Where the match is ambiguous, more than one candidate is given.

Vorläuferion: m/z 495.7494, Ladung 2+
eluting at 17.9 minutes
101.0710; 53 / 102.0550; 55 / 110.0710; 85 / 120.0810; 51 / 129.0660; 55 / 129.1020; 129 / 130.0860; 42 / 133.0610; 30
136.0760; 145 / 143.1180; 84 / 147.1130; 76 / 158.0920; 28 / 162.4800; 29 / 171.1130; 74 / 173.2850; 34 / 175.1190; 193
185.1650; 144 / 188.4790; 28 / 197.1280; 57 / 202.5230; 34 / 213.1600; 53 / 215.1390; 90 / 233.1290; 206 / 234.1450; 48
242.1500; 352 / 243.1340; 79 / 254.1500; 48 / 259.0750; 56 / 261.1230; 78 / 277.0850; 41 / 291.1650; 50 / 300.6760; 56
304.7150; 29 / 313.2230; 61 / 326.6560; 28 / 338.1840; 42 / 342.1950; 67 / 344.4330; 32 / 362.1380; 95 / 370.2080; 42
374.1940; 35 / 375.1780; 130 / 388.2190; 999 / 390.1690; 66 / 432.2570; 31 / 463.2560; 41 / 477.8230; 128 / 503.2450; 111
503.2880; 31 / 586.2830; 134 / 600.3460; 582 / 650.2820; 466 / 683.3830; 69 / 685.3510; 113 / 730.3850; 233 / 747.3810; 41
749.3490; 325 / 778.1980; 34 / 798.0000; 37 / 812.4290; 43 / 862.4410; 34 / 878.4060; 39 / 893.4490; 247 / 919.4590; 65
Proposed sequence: AGLVM[+15.9949]DPGSK - very strong, 99%
PTMs: oxidation on M5
Chemical formula: C41H71N11O15S
Monoisotopic mass: 989.4852 Da
Precursor mass error: -0.9 ppm
Matched intensity: 52%
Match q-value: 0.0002
Protein match: Mce-family protein Mce1A (mce1A, Q79FZ9)
Order not shown by the fragments: none
Peak identities:
* 147.1130 = y1
* 234.1450 = y2
* 291.1650 = y3
* 388.2190 = y4
* 503.2450 = y5
* 650.2820 = y6
* 749.3490 = y7
* 375.1780 = y7++
* 862.4410 = y8
* 919.4590 = y9
* 129.0660 = b2
* 242.1500 = b3
* 129.1020 = y1-H2O
* 130.0860 = y1-NH3
* 370.2080 = y4-H2O
* 586.2830 = y6-CH4SO
* 685.3510 = y7-CH4SO
* 101.0710 = a2
* 143.1180 = internal GL-CO
* 171.1130 = internal GL
* 185.1650 = internal LV-CO
* 213.1600 = internal LV
* 362.1380 = internal VM[+15.9949]D

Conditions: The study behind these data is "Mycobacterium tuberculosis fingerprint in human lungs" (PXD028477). Organisms in this study: Homo sapiens and Mycobacterium tuberculosis H37Rv. The sample: material: exhaled breath condensate; extract: total protein, trypsin digest. Digest: trypsin. Analysis was carried out on Q Exactive HF-X.